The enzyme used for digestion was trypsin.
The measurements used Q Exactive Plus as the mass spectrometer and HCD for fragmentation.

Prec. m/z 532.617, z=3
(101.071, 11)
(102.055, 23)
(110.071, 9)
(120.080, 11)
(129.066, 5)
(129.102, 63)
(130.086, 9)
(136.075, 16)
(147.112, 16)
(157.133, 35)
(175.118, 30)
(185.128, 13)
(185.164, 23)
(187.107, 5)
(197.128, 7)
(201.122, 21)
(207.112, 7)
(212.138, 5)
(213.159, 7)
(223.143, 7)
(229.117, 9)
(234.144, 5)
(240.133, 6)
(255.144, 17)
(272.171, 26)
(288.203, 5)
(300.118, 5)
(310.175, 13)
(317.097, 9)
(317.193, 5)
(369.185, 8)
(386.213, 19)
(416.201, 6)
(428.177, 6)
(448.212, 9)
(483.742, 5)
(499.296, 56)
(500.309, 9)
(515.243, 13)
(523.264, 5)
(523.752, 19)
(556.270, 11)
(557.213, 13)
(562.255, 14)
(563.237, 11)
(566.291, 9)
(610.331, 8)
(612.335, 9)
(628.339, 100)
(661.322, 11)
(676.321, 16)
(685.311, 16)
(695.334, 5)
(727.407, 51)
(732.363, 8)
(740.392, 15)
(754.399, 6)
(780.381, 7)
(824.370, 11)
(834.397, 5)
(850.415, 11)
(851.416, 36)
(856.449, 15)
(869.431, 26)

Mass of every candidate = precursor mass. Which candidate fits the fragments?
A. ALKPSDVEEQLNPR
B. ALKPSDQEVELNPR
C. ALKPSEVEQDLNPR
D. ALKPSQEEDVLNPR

B

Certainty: 0.99
What each peak is: Q immonium at 101.071; E immonium at 102.055; a2 at 157.133; y1 at 175.118; b2 at 185.128; b4-NH3^2+ at 197.128; internal EV-CO at 201.122; internal EV at 229.117; y2-NH3 at 255.144; y2 at 272.171; internal PSD at 300.118; y3-NH3 at 369.185; y3 at 386.213; internal PSDQ at 428.177; y4 at 499.296; y5-H2O at 610.331; b6 at 612.335; y5 at 628.339; y6 at 727.407; b7 at 740.392; b8-H2O at 851.416; y7 at 856.449; b8 at 869.431